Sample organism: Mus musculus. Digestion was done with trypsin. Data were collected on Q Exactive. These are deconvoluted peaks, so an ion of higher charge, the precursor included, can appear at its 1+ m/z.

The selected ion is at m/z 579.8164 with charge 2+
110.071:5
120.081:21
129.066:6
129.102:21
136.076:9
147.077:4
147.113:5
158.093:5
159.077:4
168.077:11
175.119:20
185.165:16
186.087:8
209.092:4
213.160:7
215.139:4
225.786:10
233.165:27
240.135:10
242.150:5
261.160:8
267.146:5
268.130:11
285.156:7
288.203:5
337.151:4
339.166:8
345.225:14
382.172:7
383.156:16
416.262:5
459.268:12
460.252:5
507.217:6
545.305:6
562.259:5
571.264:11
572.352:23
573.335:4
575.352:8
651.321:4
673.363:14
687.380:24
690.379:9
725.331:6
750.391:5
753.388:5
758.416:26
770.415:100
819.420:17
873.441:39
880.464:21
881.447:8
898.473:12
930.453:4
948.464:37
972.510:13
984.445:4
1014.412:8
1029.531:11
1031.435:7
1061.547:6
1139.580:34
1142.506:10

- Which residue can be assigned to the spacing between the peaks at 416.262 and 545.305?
  The spacing of 129.043 matches glutamate (E), whose residue mass is 129.043.

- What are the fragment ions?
  175.119 y1 +R; 288.203 y2 +L; 416.262 y3 +Q; 545.305 y4 +E; 673.363 y6 +GA; 770.415 y7 +P; 898.473 y8 +Q; 261.160 b2 +FI; 158.093 y1-NH3; 753.388 y7-NH3; 880.464 y8-H2O; 881.447 y8-NH3; 233.165 a2; 120.081 Imm-F

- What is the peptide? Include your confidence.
  FIQPGAEQLR - near certain, 99%

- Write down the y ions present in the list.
  y1, y2, y3, y4, y6, y7 and y8.